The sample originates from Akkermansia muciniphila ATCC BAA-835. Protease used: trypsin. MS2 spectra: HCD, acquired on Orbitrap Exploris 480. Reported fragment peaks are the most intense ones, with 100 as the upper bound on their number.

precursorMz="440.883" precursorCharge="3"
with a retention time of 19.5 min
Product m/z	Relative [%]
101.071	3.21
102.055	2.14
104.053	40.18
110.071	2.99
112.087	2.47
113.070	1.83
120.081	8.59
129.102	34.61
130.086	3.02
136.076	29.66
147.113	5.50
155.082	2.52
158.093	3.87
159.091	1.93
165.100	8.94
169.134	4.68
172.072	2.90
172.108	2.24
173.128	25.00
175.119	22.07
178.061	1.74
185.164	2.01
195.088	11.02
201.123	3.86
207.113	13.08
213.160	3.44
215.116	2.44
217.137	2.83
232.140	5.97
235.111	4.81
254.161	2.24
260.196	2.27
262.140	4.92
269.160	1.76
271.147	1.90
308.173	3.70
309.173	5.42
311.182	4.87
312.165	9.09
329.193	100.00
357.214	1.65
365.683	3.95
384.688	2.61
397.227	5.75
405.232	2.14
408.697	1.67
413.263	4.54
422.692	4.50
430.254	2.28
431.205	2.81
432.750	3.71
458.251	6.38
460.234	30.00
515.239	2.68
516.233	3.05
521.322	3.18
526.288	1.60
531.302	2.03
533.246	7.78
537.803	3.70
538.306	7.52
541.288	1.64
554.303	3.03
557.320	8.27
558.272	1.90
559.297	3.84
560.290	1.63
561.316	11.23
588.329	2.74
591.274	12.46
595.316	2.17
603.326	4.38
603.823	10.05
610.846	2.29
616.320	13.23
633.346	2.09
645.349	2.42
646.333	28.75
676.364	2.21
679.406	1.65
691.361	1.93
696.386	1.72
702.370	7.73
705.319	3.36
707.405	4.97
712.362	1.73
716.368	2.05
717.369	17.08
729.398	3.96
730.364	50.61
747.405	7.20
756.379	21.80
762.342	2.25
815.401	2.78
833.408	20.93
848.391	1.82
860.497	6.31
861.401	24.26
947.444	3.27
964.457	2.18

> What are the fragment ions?
175.119 (y_1 +R), 232.140 (y_2 +G), 329.193 (y_3 +P), 165.100 (y_3²⁺), 460.234 (y_4 +M), 591.274 (y_5 +M), 705.319 (y_6 +N), 762.342 (y_7 +G), 254.161 (b_2 +RP), 311.182 (b_3 +G), 458.251 (b_4 +F), 559.297 (b_5 +T), 616.320 (b_6 +G), 730.364 (b_7 +N), 365.683 (b_7²⁺), 861.401 (b_8 +M), 431.205 (b_8²⁺), 158.093 (y_1-NH3), 215.116 (y_2-NH3), 312.165 (y_3-NH3), 541.288 (b_5-H2O), 271.147 (b_5-H2O²⁺), 422.692 (b_8-NH3²⁺), 430.254 (a_4), 531.302 (a_5), 588.329 (a_6), 702.370 (a_7), 833.408 (a_8), 155.082 (int(PG)), 172.072 (int(GN)), 104.053 (immonium M), 112.087 (immonium R-NH3), 120.081 (immonium F)

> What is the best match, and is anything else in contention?
RPGFTGNMMPGR 99%

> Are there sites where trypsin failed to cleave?
Zero missed sites.

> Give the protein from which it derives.
Short-chain dehydrogenase/reductase SDR (Amuc_0363, B2UMZ6), residues 201 to 212.

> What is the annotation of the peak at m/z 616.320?
Ion: b_6. m/z: 616.320. Corresponds to the first 6 residues (RPGFTG), charge 1+.